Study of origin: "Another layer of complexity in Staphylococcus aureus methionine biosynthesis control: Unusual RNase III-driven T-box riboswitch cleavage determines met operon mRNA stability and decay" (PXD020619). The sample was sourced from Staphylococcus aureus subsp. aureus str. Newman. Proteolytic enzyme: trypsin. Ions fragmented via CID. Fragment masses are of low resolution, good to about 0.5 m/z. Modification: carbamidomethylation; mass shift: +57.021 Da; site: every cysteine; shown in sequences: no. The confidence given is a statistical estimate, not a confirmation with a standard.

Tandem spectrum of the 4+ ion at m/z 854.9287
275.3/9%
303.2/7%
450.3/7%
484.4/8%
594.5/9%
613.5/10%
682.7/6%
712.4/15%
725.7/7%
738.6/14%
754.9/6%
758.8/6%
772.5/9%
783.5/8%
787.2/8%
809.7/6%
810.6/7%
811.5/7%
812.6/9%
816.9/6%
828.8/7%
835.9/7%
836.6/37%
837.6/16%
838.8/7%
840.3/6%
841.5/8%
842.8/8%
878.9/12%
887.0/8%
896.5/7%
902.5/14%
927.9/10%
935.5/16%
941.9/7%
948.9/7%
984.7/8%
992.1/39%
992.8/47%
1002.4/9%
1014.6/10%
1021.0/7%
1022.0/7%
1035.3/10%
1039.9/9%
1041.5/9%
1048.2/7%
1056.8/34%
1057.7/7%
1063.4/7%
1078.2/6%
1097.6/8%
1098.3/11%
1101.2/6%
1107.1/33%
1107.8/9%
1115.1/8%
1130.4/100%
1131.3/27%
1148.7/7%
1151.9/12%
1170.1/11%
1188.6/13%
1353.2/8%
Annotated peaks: 484.4 (y4), 613.5 (y5), 712.4 (y6), 783.5 (y7), 1041.5 (y9), 1021.0 (b18²⁺), 1056.8 (b19²⁺), 1107.1 (b20²⁺), 1188.6 (b21²⁺), 878.9 (b23³⁺), 1353.2 (b24²⁺), 902.5 (b24³⁺), 935.5 (b25³⁺), 1002.4 (b27³⁺), 1098.3 (b20-H2O²⁺), 1035.3 (y27³⁺ or b28³⁺)
Putative peptide: EALETYK(+8)DDIIFSIGHTVATYEEAVEAVER(+10)
Confidence in the match: 0.90
Calculated mass: 3415.6790 Da; Precursor mass error: +2.0 ppm; Explained intensity: 27%; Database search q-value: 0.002; Species: Staphylococcus aureus